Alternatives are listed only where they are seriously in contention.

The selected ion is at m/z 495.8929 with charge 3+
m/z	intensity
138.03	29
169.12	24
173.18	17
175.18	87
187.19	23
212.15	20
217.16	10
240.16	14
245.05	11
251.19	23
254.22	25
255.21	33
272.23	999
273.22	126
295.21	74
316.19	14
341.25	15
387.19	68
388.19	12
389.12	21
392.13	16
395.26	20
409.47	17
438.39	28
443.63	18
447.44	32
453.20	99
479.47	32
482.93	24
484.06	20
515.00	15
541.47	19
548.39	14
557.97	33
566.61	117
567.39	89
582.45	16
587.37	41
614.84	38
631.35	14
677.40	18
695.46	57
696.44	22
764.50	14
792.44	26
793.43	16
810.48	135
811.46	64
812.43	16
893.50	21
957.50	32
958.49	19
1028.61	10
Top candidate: EGAM[Oxidation]DELHSLDPR (99%)
Modifications: oxidation on M4; Elemental formula: C60H96N18O24S; Monoisotopic mass: 1484.6566 Da; Explained intensity: 49%; Cleavages seen: 6 of 12; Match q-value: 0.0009
Peak annotations: b(2)-18 169.12, y(1) 175.18, b(2) 187.19, y(2)-18 254.22, y(2)-17 255.21, y(2) 272.23, y(12)^3 453.20, y(5) 587.37, y(10)^2 614.84

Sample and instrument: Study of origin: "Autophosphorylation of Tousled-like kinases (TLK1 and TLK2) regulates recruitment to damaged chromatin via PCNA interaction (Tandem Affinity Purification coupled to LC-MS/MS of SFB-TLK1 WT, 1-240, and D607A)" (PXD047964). The sample material stems from Homo sapiens. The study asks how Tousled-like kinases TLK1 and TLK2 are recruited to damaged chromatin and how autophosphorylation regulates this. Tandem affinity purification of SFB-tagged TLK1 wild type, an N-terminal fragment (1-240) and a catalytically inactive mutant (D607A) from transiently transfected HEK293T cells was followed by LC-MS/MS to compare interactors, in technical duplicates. Conditions of this sample: strain: HEK293T; material: cells; treatment: tandem affinity purification with SFB-TLK1 bait; extract: streptavidin and S-protein affinity purified complexes. Enzyme: trypsin. Spectra were acquired on Orbitrap Fusion Lumos. Fragment masses are of low resolution, good to about 0.5 m/z.